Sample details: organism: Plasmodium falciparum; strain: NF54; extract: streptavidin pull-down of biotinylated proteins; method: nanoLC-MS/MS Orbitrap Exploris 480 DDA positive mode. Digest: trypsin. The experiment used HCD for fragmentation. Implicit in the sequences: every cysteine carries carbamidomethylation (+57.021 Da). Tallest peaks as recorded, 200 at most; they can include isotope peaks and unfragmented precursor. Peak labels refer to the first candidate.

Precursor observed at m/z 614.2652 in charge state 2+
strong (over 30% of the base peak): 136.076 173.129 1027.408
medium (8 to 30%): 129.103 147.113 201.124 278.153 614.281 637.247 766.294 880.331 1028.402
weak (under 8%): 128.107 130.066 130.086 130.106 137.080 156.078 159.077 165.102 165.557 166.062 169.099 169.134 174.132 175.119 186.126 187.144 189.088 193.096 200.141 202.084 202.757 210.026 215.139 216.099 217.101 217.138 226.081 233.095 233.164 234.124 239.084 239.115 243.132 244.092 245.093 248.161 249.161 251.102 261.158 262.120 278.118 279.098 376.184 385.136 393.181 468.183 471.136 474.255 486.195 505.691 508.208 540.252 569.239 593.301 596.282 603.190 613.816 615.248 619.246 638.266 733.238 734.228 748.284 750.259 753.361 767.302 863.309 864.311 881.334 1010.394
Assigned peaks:
  129.103 y1-H2O
  130.086 y1-NH3
  130.106 y1-H2O isotope
  147.113 y1
  173.129 a2
  174.132 a2 isotope
  201.124 b2
  216.099 int(NE-CO)
  226.081 int(NE-H2O)
  233.164 int(IF-CO)
  234.124 int(FN-CO)
  244.092 int(NE)
  261.158 int(IF)
  262.120 int(FN)
  278.153 y2
  393.181 y3
  505.691 y8-NH3++
  508.208 y4
  619.246 y5-H2O
  637.247 y5
  748.284 y6-H2O
  766.294 y6
  767.302 y6 isotope
  863.309 y7-NH3
  864.311 y7-NH3 isotope
  880.331 y7
  881.334 y7 isotope
  1027.408 y8
Peptide call: SIFNEEDDMK
Reliability: 0.99
Chemical formula: C51H78N12O21S
Calculated mass: 1226.5125 Da
Precursor mass error: +2.7 ppm
Explained intensity: 62%